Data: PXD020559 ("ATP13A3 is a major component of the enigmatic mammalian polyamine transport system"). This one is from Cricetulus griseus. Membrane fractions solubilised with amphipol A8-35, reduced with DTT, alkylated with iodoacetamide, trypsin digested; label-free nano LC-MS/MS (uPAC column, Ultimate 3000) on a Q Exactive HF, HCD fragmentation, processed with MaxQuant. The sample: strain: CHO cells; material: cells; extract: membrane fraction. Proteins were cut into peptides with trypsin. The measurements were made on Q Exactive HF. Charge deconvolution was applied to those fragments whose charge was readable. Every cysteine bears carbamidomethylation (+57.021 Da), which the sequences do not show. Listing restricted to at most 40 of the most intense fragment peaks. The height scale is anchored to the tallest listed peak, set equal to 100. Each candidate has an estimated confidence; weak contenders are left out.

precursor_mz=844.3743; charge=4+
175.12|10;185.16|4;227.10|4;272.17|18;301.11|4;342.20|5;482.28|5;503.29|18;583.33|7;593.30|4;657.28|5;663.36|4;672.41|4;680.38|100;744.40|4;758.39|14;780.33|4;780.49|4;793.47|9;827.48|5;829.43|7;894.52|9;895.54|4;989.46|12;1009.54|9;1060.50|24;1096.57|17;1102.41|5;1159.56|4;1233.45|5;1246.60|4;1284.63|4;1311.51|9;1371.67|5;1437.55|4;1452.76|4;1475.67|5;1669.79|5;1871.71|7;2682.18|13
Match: SGSSSSSIPESQSNHSNQSDSGMSDTLPTGHIR - highly likely, 90%
PTMs: none
Monoisotopic mass: 3373.4713 Da
Share of listed intensity explained: 52%
Cleavages seen: 12 of 32
Measured neutral mass: 3373.468 Da
Order not fixed by the main ion series: S1-I8, P9-S16, N17-D20, G22-M23, G30-I32
Ion assignments: 680.38 y6 | 1096.57 y10 | 2682.18 y25 | 175.12 y1 | 793.47 y7 | 1009.54 y9 | 894.52 y8 | 583.33 y5 | 1371.67 y13 | 482.28 y4 | 663.36 y6-17 | 780.33 b16^2 | 227.10 PE internal | 1284.63 y12 | 301.11 b4-18